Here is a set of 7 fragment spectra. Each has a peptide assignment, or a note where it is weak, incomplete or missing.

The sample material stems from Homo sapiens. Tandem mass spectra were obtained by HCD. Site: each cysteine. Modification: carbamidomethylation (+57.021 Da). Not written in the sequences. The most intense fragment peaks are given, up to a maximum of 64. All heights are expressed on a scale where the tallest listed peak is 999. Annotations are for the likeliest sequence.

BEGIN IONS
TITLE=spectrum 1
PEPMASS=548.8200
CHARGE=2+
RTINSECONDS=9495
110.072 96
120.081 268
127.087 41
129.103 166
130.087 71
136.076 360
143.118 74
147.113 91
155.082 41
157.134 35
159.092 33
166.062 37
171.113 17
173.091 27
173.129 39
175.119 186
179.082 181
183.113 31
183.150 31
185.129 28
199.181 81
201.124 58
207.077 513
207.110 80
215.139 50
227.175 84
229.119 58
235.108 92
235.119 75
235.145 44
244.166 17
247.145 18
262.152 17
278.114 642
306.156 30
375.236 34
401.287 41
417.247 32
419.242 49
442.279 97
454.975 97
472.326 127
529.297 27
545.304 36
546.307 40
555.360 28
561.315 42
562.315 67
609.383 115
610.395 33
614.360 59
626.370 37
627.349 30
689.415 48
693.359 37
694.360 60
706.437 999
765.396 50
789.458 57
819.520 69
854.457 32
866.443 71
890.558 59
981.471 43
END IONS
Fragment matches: 110.072 = imm(H), 136.076 = imm(Y), 157.134 = internal AL-CO, 175.119 = y1+, 179.082 = a1+, 185.129 = internal AL, 199.181 = internal IL-CO, 207.077 = b1+, 227.175 = internal IL, 235.119 = internal PH, 278.114 = b2+, 306.156 = internal PHA, 401.287 = y3+, 419.242 = internal ALPH, 472.326 = y4+, 609.383 = y5+, 689.415 = y6-NH3+, 706.437 = y6+, 819.520 = y7+, 890.558 = y8+
Peptide: [+43.0058]-YALPHAILR
Match probability: 99%
Chemical formula: C51H81N15O12
Calculated mass: 1095.6189 Da
Explained intensity: 61%
Neutral mass: 1095.625 Da
Order not shown by the fragments: none

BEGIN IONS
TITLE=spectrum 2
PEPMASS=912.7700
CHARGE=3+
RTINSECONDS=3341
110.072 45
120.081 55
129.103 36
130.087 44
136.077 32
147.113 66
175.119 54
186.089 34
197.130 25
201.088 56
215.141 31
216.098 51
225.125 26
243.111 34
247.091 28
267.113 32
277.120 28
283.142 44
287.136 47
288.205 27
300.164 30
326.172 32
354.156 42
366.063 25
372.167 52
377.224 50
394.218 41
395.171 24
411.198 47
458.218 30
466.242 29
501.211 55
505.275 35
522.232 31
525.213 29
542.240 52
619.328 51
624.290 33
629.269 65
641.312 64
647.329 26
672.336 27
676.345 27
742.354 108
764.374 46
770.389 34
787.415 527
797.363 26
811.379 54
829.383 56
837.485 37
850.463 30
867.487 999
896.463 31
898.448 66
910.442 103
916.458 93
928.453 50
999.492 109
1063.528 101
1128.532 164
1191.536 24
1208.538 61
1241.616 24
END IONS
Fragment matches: 110.072 = imm(H), 120.081 = imm(F), 129.103 = y1-H2O+, 130.087 = y1-NH3+, 136.077 = imm(Y), 147.113 = y1+, 283.142 = internal PAN, 287.136 = internal TNA, 377.224 = y3+, 395.171 = internal HEQ, 411.198 = internal PANQ, 542.240 = internal PANQM, 619.328 = y5+, 641.312 = internal PANQMV, 770.389 = y7-NH3+, 787.415 = y7+, 797.363 = b6-H2O+, 898.448 = y8-H2O+, 916.458 = y8+, 1063.528 = y9+
Peptide: [+43.0058]-YHEQLTVAEITNACFEPANQMVK
Match probability: 90%
Chemical formula: C118H182N32O39S2
Calculated mass: 2735.2683 Da
Explained intensity: 34%
Protein: Tubulin alpha-1C chain (TUBA1C, Q9BQE3)
Residues: 282-304
Neutral mass: 2735.288 Da
Order not shown by the fragments: Y1-C14, P17-A18, N19-Q20, M21-V22

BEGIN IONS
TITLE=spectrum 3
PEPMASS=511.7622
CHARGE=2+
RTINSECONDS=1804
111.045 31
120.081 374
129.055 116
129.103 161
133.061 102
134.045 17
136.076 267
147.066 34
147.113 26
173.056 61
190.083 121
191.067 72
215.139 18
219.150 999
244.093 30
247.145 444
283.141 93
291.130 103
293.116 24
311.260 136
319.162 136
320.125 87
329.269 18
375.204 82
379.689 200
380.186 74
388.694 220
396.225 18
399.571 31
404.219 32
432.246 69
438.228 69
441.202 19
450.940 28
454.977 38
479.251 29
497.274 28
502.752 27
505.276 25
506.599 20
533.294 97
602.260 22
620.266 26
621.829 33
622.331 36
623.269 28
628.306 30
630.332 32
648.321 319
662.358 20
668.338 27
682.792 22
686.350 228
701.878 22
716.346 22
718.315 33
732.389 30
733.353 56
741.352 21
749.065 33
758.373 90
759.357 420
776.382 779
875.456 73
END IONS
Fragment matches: 120.081 = imm(F), 134.045 = y1+, 173.056 = y2-H2O+, 191.067 = y2+, 215.139 = internal TL, 219.150 = a2+, 244.093 = internal QD, 247.145 = b2+, 319.162 = y3+, 375.204 = b3+, 379.689 = y7-H2O++, 388.694 = y7++, 432.246 = y4+, 438.228 = y8++, 533.294 = y5+, 648.321 = y6+, 686.350 = b6-H2O+, 758.373 = y7-H2O+, 759.357 = y7-NH3+, 776.382 = y7+, 875.456 = y8+
Peptide: FVQDTLKGD
Match probability: 99%
Chemical formula: C45H71N11O16
Calculated mass: 1021.5080 Da
Explained intensity: 69%
Protein: Trafficking protein particle complex subunit 3 (TRAPPC3, O43617)
Residues: 150-158
Neutral mass: 1021.510 Da
Order not shown by the fragments: none

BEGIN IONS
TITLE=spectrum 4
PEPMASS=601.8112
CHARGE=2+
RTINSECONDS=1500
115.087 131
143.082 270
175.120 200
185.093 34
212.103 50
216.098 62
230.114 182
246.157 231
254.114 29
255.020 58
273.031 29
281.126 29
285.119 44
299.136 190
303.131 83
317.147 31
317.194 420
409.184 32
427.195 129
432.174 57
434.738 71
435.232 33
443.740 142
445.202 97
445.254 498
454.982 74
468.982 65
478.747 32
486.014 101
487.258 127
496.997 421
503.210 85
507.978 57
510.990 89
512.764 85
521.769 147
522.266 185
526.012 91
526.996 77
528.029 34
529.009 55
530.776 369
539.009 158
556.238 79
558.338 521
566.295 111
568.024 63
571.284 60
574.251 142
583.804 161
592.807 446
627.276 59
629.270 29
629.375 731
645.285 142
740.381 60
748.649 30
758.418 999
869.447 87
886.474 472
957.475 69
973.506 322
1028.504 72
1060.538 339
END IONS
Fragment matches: 115.087 = a2+, 143.082 = b2+, 175.120 = y1+, 212.103 = b3-H2O+, 216.098 = internal SQ, 230.114 = b3+, 246.157 = y2+, 285.119 = internal SSQ-H2O, 299.136 = b4-H2O+, 303.131 = internal SSQ, 317.147 = b4+, 317.194 = y3+, 427.195 = b5-H2O+, 432.174 = internal SSQE, 434.738 = y8-H2O++, 435.232 = y8-NH3++, 443.740 = y8++, 445.202 = b5+, 445.254 = y4+, 478.747 = y9-NH3++, 487.258 = y9++, 521.769 = y10-H2O++, 522.266 = y10-NH3++, 530.776 = y10++, 556.238 = b6-H2O+, 558.338 = y5+, 566.295 = y11++, 574.251 = b6+, 592.807 = p-H2O++, 627.276 = b7-H2O+, 629.375 = y6+, 645.285 = b7+, 758.418 = y7+, 869.447 = y8-NH3+, 886.474 = y8+, 957.475 = b10+, 973.506 = y9+, 1028.504 = b11+, 1060.538 = y10+
Peptide: AASSQEALQAAR
Match probability: 99%
Chemical formula: C48H83N17O19
Calculated mass: 1201.6051 Da
Explained intensity: 81%
Protein: Trafficking protein particle complex subunit 11 (TRAPPC11, Q7Z392)
Residues: 710-721
Neutral mass: 1201.608 Da
Order not shown by the fragments: none

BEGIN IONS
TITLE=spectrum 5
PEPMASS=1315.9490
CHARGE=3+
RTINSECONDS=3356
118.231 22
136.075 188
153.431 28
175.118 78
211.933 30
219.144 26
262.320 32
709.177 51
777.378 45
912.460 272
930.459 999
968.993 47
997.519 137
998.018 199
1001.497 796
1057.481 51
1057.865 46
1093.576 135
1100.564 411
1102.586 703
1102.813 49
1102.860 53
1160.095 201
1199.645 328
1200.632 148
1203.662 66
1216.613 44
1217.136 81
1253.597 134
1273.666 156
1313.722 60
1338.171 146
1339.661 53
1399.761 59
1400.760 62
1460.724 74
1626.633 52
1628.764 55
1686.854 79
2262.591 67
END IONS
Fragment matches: 136.075 = imm(Y), 175.118 = y1+, 912.460 = y17++, 930.459 = y8+, 968.993 = y18++, 997.519 = y19++, 998.018 = y19++ 13C, 1001.497 = y9+, 1093.576 = y21-H2O++, 1100.564 = y10+, 1102.586 = y21++, 1160.095 = y22++, 1199.645 = y11+, 1273.666 = y24++, 1338.171 = y25++, 1399.761 = y13+, 1400.760 = y13+ 13C, 1460.724 = y27++, 1686.854 = y16+
Peptide: AYGN[+0.9840]CVTVCNMENLDPLGIHTGESIVVAPSQTLNDR
Match probability: 80%
Alternative assignments: AYGNCVTVCN[+0.9840]MENLDPLGIHTGESIVVAPSQTLNDR (prob. 5%); something else (prob. 15%)
Positional isomers that this scan does not fully resolve.
Protein: Multifunctional protein CAD (CAD, P27708)
Residues: 608-643
Neutral mass: 3944.825 Da

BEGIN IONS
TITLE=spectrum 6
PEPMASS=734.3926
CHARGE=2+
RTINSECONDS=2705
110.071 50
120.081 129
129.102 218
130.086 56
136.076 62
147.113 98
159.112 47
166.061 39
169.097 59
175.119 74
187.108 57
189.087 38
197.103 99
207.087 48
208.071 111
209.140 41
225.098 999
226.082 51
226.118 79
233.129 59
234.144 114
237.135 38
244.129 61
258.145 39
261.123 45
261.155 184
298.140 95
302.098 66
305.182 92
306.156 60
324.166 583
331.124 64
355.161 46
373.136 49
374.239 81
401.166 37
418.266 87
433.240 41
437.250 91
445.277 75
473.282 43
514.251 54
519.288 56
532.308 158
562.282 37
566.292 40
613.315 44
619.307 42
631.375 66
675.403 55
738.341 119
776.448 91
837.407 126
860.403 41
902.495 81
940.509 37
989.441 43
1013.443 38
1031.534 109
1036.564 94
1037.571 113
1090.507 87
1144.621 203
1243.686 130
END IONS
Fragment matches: 110.071 = imm(H), 129.102 = y1-H2O+, 130.086 = y1-NH3+, 147.113 = y1+, 159.112 = internal VS-CO, 169.097 = internal VS-H2O, 187.108 = internal VS, 197.103 = a2+, 207.087 = b2-H2O+, 209.140 = internal HV-CO, 225.098 = b2+, 237.135 = internal HV, 244.129 = y2-NH3+, 258.145 = internal VSA, 261.155 = y2+, 302.098 = internal EGD, 306.156 = b3-H2O+, 324.166 = b3+, 374.239 = y3+, 401.166 = internal EGDV, 437.250 = b4+, 445.277 = y4+, 532.308 = y5+, 566.292 = b5+, 631.375 = y6+, 738.341 = b7+, 837.407 = b8+, 902.495 = y9+, 1031.534 = y10+, 1144.621 = y11+, 1243.686 = y12+
Peptide: SHVIEGDVVSALNK
Match probability: 99%
Chemical formula: C63H106N18O22
Calculated mass: 1466.7729 Da
Explained intensity: 66%
Protein: LIM and senescent cell antigen-like-containing domain protein 2 (LIMS2, Q7Z4I7)
Residues: 261-274
Neutral mass: 1466.771 Da
Order not shown by the fragments: S1-H2, G6-D7

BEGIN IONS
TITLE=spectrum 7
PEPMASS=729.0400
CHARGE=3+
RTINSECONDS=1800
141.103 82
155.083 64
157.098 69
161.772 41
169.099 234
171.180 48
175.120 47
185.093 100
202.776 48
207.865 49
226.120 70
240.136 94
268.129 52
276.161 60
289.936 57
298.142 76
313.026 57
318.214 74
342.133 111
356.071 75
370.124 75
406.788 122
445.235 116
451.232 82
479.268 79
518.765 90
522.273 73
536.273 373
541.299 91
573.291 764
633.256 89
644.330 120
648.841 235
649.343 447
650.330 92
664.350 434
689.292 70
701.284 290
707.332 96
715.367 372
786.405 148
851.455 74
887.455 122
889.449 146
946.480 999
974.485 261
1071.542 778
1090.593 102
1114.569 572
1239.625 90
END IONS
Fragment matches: 141.103 = internal PA-CO, 155.083 = b2+, 157.098 = internal PS-CO, 169.099 = internal PA, 185.093 = internal PS, 226.120 = b3+, 240.136 = internal APA, 276.161 = y2+, 298.142 = internal PAE, 451.232 = internal PAGGPA, 522.273 = b7+, 536.273 = y11++, 573.291 = y5+, 644.330 = y6+, 664.350 = b9+, 715.367 = y7+, 786.405 = y8+, 887.455 = y9+, 889.449 = b12+, 946.480 = b13+, 974.485 = y10+, 1071.542 = y11+, 1114.569 = b15+, 1239.625 = y13+
Peptide: GPAPAAGAAPAGGPAPSTAAAPAEEK
Match probability: 99%
Chemical formula: C94H149N27O33
Calculated mass: 2184.0811 Da
Explained intensity: 69%
Protein: Large ribosomal subunit protein P1 (RPLP1, P05386)
Residues: 67-92
Neutral mass: 2184.098 Da
Order not shown by the fragments: G1-P2, P4-G7, P10-G12, P14-A15, P22-E24, E25-K26